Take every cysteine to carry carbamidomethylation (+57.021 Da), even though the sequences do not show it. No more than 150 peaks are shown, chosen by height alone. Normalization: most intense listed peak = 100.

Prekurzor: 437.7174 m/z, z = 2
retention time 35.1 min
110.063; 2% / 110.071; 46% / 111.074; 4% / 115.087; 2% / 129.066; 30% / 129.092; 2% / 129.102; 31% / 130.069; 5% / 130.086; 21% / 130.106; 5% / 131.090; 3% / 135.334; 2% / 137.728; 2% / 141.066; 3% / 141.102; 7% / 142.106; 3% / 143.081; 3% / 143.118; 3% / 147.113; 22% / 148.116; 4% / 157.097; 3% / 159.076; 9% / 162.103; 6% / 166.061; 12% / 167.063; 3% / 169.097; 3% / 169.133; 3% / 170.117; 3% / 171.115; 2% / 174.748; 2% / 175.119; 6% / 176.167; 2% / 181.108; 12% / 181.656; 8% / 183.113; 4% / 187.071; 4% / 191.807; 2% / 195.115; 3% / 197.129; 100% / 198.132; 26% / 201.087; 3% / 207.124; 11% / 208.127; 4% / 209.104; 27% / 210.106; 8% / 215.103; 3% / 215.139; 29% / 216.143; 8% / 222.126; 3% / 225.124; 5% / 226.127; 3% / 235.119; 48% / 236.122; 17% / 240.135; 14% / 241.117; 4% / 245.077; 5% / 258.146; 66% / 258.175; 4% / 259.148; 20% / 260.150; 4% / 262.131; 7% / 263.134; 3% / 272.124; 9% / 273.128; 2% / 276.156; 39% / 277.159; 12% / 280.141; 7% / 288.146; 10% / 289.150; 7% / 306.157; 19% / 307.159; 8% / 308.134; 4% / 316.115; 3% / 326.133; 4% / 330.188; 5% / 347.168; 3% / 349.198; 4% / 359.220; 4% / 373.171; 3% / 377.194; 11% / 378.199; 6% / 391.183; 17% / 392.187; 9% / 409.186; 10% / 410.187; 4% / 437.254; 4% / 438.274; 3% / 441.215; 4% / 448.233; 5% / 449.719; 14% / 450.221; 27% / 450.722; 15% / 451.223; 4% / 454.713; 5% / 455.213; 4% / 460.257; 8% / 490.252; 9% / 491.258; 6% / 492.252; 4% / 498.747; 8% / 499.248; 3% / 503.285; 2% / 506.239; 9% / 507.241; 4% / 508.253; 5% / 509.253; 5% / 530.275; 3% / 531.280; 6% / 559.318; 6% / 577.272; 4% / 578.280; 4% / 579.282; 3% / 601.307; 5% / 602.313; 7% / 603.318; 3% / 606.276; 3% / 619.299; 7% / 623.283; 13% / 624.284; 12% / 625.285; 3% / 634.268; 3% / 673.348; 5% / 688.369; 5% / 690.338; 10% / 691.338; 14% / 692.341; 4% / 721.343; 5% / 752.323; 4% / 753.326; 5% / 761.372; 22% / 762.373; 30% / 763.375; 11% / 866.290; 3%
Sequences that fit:
- DAEVLGDR - very likely, 90%
Modified residues: none
Molecular formula: C35H59N11O15
Calculated mass: 873.4192 Da
Mass error: +1.2 ppm
Share of listed intensity explained: 4%
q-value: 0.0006
Measured neutral mass: 873.420 Da
Order not fixed by the main ion series: D1-A2, G6-D7
Ions assigned: y(1) = 175.12 | y(3) = 347.17 | y(4) = 460.26 | y(5) = 559.32 | y(6) = 688.37 | b(2) = 187.07 | b(3) = 316.12 | a(2) = 159.08
Another precursor seems to contribute: EIAPHAAEVDEK/3 at m/z 436.89, with y(1) = 147.11 | y(2) = 276.16 | y(3) = 391.18 | y(4) = 490.25 | y(5) = 619.30 | y(7) = 761.37

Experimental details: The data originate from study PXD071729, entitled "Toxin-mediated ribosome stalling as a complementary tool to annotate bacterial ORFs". The sample is from Mycobacterium tuberculosis H37Rv. Digested with trypsin. The measurements were made on Orbitrap Eclipse.